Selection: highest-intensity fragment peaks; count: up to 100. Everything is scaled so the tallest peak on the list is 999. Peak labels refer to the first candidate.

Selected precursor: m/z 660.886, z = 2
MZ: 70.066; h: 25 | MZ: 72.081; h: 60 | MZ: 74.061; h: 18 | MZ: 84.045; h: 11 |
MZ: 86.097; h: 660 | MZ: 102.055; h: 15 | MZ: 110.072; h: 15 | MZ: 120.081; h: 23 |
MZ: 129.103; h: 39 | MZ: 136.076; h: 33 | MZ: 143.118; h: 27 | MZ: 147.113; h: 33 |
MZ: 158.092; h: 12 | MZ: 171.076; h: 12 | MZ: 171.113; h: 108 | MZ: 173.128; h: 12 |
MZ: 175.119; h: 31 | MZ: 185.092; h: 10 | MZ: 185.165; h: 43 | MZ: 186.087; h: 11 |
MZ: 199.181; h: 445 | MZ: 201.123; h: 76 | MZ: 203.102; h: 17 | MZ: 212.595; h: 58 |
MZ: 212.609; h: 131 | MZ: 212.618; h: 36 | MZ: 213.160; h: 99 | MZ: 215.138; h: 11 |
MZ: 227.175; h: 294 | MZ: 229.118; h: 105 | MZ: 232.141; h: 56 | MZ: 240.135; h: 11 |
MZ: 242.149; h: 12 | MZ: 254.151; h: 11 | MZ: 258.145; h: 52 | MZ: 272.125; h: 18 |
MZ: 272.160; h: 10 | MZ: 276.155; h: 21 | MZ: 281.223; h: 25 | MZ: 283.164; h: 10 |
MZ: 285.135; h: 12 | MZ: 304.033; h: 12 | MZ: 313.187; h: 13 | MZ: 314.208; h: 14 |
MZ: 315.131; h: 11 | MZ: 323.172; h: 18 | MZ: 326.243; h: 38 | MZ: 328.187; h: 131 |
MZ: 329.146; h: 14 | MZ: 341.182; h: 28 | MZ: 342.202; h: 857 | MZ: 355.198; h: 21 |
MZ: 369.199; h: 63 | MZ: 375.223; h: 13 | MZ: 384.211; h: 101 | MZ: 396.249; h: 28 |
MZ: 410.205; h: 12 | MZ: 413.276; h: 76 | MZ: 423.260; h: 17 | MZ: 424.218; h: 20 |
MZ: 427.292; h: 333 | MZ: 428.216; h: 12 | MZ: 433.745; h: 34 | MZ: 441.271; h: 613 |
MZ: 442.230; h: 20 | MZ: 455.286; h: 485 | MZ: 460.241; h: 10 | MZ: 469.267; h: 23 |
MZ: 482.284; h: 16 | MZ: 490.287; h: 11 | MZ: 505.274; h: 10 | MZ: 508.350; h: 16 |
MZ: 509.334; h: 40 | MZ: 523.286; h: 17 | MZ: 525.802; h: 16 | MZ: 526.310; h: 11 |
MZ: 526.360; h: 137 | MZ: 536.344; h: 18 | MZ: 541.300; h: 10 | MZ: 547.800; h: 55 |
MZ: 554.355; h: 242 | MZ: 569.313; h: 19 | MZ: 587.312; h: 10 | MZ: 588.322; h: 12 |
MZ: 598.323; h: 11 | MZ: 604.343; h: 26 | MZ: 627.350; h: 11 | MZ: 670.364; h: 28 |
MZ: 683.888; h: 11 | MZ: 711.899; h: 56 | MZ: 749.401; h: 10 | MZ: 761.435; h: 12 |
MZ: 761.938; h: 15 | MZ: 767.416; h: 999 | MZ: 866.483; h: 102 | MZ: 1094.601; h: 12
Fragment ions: imm P at 70.066; imm V at 72.081; imm T at 74.061; imm L/I at 86.097; imm H at 110.072; y1-NH3 at 158.092; int(SI-CO) at 173.128; y1 at 175.119; int(IV-CO) at 185.165; a2 at 199.181; int(SI) at 201.123; int(IV) at 213.160; b2 at 227.175; int(LD) at 229.118; y2 at 232.141; a3 at 314.208; int(DIV) at 328.187; b3 at 342.202; y3 at 369.199; y7^2+ at 384.211; a4 at 427.292; y8^2+ at 433.745; int(LDIV) at 441.271; b4 at 455.286; y4 at 482.284; y9^2+ at 490.287; a5 at 526.360; b5-H2O at 536.344; y10^2+ at 547.800; b5 at 554.355; y5 at 569.313; y11^2+ at 604.343; y6 at 670.364; y7-H2O at 749.401; y7 at 767.416; y8 at 866.483; y10 at 1094.601
What it could be:
- ILDIVPTSIHGR | 99%
Molecular formula: C59H101N17O17; Backbone bonds with an ion: 11 of 11; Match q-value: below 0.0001; Source protein: Fructose-1,6-bisphosphatase (CNAG_00057, J9VKH0); Position in protein: 311-322; Protein's organism: Cryptococcus neoformans; Neutral mass: 1319.757 Da; Stretches of unproven order: none

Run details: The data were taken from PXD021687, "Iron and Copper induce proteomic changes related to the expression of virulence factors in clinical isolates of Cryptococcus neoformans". Species of origin: Cryptococcus neoformans VNI. The sample: strain: clinical isolate 2807 (VNI); material: cytoplasmic protein extract of yeast cells; medium: minimal medium. The proteins underwent trypsin digestion. Tandem mass spectra were obtained on Q Exactive HF.